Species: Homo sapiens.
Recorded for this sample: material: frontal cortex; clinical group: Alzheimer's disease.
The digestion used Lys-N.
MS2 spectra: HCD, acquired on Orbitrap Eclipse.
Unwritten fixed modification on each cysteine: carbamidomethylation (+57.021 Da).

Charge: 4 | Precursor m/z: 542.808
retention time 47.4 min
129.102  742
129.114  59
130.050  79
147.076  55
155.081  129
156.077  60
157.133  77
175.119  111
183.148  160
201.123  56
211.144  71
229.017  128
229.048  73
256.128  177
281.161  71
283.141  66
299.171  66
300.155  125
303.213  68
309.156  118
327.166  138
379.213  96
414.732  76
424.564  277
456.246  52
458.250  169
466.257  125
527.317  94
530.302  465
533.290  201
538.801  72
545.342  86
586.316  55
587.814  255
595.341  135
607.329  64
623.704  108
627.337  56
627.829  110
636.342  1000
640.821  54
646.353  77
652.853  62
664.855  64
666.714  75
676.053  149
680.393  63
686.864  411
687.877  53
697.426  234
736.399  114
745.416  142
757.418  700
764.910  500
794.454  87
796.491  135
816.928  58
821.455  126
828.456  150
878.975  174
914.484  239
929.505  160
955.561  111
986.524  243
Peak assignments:
175.119: y1
466.257: y8++
530.302: y9++
587.814: y10++
636.342: y11++
424.564: y11+++
686.864: y12++
458.250: y12+++
736.399: y13++
764.910: y14++
821.455: y15++
878.975: y16++
586.316: y16+++
914.484: y17++
527.317: b5
697.426: b7
796.491: b8
627.337: y11-H2O++
627.829: y11-NH3++
211.144: b2-NH3
680.393: b7-NH3
201.123: internal VT
300.155: internal LAD
129.114: imm R
Shortlist: {"KVLADLGVTPDKITNSGQRR": "99%"}
PTMs: none
Theoretical neutral mass: 2167.2073 Da
Share of listed intensity explained: 49%
Protein match: Protein kinase C epsilon type (PRKCE, Q02156)
Taxon: Homo sapiens